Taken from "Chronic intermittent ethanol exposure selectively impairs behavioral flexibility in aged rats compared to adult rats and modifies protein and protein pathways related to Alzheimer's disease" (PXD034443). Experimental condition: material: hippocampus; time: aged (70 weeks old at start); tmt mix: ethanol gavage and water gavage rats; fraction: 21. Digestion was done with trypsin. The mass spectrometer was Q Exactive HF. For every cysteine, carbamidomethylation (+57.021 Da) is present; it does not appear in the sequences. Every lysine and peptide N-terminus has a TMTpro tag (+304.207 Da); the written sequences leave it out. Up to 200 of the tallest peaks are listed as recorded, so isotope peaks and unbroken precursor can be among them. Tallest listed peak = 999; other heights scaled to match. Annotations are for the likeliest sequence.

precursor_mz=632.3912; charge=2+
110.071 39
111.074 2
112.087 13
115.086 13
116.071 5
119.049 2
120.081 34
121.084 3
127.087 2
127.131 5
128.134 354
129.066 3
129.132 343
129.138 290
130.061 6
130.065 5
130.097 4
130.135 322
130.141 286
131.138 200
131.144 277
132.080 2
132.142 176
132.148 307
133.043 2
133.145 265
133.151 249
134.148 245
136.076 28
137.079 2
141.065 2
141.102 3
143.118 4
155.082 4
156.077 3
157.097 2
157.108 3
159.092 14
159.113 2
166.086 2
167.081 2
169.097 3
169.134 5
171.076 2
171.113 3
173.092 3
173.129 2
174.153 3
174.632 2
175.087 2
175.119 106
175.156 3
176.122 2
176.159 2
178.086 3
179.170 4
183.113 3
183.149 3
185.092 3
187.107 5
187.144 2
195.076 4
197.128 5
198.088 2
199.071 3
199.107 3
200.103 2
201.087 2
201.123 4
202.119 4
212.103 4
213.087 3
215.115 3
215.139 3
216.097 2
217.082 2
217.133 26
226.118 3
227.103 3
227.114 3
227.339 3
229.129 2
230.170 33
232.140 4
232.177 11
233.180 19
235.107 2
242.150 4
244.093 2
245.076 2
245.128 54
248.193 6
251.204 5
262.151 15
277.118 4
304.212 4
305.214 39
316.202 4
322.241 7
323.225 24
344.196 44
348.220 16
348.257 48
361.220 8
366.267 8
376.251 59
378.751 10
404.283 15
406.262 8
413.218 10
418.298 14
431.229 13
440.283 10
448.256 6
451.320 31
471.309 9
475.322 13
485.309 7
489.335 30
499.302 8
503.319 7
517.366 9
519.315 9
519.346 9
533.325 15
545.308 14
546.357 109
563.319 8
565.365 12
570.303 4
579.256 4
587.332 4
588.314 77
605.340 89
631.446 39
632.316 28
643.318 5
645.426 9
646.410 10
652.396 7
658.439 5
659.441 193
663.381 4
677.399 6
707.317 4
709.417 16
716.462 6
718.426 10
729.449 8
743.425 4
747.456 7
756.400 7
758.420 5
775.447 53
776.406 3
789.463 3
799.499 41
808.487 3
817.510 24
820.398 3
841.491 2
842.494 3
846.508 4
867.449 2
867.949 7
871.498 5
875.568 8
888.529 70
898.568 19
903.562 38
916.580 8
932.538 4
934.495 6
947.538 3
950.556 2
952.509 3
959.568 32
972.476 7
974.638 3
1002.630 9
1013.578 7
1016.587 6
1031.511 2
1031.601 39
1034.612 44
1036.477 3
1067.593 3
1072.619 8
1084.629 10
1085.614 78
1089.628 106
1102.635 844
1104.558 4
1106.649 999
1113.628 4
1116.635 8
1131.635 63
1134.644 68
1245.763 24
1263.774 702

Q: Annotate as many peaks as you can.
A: y1 +R at 175.119; y2 +S at 262.151; y3 +V at 361.220; y5 +PF at 605.340; y6 +I at 718.426; y7 +G at 775.447; y8 +L at 888.529; b1 +A at 376.251; b2 +L at 489.335; b3 +G at 546.357; b4 +I at 659.441; b6 +PF at 903.562; b7 +V at 1002.630; y1-H2O at 157.108; y3-NH3 at 344.196; y5-H2O at 587.332; y5-NH3 at 588.314; y7-NH3 at 758.420; y8-NH3 at 871.498; a1 at 348.257; a4 at 631.446; a6 at 875.568; a7 at 974.638; prec at 1263.774; PFVS internal at 431.229; Imm-R-NH3 at 112.087; Imm-F at 120.081; tag ion at 305.214; reporter at 127.131; reporter at 128.134; reporter at 129.132; reporter at 129.138; reporter at 130.135; reporter at 130.141; reporter at 131.138; reporter at 131.144; reporter at 132.142; reporter at 132.148; reporter at 133.145; reporter at 133.151; reporter at 134.148; Imm-F isotope at 121.084; y1 isotope at 176.122

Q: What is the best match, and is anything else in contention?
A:
1. ALGIPFVSR 99%

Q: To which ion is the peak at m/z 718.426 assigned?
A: Ion: y6. m/z: 718.426. Corresponds to the last 6 residues (IPFVSR), charge 1+.

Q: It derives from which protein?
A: 1-aminocyclopropane-1-carboxylate synthase-like (Accs, F1LXH1), residues 1081 to 1089.

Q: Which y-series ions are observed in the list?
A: y1, y2, y3, y5, y6, y7 and y8.